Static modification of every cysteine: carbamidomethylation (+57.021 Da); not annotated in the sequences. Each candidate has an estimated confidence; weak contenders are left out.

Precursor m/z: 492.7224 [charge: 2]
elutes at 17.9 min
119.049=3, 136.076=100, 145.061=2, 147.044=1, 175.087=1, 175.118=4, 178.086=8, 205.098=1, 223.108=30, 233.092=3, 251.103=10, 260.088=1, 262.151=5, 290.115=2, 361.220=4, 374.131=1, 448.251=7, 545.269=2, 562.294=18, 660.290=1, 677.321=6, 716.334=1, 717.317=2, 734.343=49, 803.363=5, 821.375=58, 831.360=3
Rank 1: YSGDNSVSR
Confidence in the match: confident, 99%
Elemental formula: C39H61N13O17
Monoisotopic mass: 983.4308 Da
Precursor mass error: -0.6 ppm
Bonds covered: 8 of 8
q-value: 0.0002
Order taken from the database: none
Explained peaks: imm. Y = 136.076 | y8 = 821.375 | y7 = 734.343 | a2 = 223.108 | y5 = 562.294 | b2 = 251.103 | y4 = 448.251 | y6 = 677.321 | y2 = 262.151 | y8-H2O = 803.363 | y3 = 361.220 | y1 = 175.118 | b2-H2O = 233.092 | y7-NH3 = 717.317 | internal-SG = 145.061 | b3-H2O = 290.115 | y5-NH3 = 545.269 | internal-SGDN = 374.131 | y7-H2O = 716.334 | internal-SGD = 260.088 | y6-NH3 = 660.290

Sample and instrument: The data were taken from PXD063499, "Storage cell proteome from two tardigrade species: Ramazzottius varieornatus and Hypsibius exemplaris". Organisms in this study: Ramazzottius varieornatus and Hypsibius exemplaris. Sample conditions: material: storage cells; treatment: starved 48 h. Protease used: trypsin. Acquisition details: instrument Orbitrap Exploris 480, fragmentation HCD.